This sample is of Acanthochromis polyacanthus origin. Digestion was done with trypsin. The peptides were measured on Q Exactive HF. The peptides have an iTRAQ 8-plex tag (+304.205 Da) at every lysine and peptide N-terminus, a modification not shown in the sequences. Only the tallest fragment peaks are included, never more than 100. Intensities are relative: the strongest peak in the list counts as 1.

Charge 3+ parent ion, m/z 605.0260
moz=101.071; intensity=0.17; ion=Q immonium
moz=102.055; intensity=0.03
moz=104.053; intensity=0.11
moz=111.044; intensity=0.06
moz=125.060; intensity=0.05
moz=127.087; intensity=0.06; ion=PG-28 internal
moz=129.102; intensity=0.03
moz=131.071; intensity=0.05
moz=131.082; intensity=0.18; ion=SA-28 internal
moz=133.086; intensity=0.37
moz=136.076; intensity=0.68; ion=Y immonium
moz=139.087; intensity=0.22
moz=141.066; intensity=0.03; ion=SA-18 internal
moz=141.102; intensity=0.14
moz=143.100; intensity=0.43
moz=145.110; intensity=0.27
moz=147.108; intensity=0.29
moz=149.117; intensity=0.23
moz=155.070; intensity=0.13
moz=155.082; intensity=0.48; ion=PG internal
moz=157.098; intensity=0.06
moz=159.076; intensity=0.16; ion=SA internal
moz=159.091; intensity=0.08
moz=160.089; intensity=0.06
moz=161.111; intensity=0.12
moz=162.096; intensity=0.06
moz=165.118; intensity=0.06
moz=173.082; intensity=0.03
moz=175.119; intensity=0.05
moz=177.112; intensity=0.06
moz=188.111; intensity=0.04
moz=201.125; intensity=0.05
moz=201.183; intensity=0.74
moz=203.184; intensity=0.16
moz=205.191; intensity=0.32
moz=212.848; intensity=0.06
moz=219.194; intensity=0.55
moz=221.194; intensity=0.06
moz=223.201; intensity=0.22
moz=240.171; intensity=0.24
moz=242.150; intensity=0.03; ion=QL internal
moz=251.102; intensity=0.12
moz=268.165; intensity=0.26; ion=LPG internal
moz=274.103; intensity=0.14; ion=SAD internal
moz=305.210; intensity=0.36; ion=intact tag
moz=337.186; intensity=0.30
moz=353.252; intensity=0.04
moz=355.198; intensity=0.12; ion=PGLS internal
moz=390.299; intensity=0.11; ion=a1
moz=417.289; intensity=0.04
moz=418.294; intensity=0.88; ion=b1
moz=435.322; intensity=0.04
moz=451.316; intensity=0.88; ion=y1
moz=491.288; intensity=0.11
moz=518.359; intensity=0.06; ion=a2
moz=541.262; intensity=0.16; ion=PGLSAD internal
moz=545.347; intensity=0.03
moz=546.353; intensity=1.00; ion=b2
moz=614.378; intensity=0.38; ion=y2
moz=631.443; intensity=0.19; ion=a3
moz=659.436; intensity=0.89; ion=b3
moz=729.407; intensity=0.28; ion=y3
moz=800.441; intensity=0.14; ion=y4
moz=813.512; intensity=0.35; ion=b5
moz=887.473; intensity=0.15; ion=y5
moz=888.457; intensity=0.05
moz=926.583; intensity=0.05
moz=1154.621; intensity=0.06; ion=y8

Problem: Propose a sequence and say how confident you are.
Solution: IQLPGLSADYK (very strong, 99%)

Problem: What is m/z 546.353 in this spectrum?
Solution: It is b2 at m/z 546.353: the first 2 residues (IQ), charge 1+.

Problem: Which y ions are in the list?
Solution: y1, y2, y3, y4, y5 and y8.